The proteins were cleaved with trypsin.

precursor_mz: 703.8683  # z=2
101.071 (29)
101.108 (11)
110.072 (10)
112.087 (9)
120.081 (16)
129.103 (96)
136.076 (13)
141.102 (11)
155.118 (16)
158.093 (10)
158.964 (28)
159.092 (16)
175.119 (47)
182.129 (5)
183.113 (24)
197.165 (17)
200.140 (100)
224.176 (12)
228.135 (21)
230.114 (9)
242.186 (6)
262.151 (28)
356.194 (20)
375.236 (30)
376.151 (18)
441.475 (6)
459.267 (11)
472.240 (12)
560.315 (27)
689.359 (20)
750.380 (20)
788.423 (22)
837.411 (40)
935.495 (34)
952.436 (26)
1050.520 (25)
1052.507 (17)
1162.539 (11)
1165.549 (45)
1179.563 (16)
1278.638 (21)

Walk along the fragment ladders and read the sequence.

At charge 2+, a precursor m/z of 703.8683 gives a neutral mass of 1405.722 Da.

Starting from water plus a proton (19.018), the y series reads from the C-terminus:
y1 175.119: +156.101 = R
y ion 459.267: +284.148 = possibly Q + R
y ion 560.315: +101.048 = T
y ion 689.359: +129.044 = E
y ion 788.423: +99.064 = V
y ion 935.495: +147.072 = F
y ion 1050.520: +115.025 = D
y ion 1165.549: +115.029 = D
y ion 1278.638: +113.089 = L/I
Between the last y ion and the whole peptide (MH+): 128.09 = K

b series read N-terminus first; origin at a proton (1.007):
b2 242.186: +241.179 = possibly K + L/I
b4 472.240: +230.054 = perhaps D + D

That gives KLDDFVET[284.148]R; these steps do not settle the rest. L stands for leucine or isoleucine, which have the same mass.

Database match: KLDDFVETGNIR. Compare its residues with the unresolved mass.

284.148: GNI, 284.148 by calculation
Total: 1405.720 Da calculated, 1405.722 Da from the precursor.

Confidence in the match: near certain
Marked peaks: y1+ at 175.12, y4+ at 459.27, y5+ at 560.32, y6+ at 689.36, y7+ at 788.42, y8+ at 935.50, y9+ at 1050.52, y10+ at 1165.55, y11+ at 1278.64, b2+ at 242.19, b4+ at 472.24, y1-NH3+ at 158.09, b2-H2O+ at 224.18, a1+ at 101.11, immonium R-NH3 at 112.09, immonium F at 120.08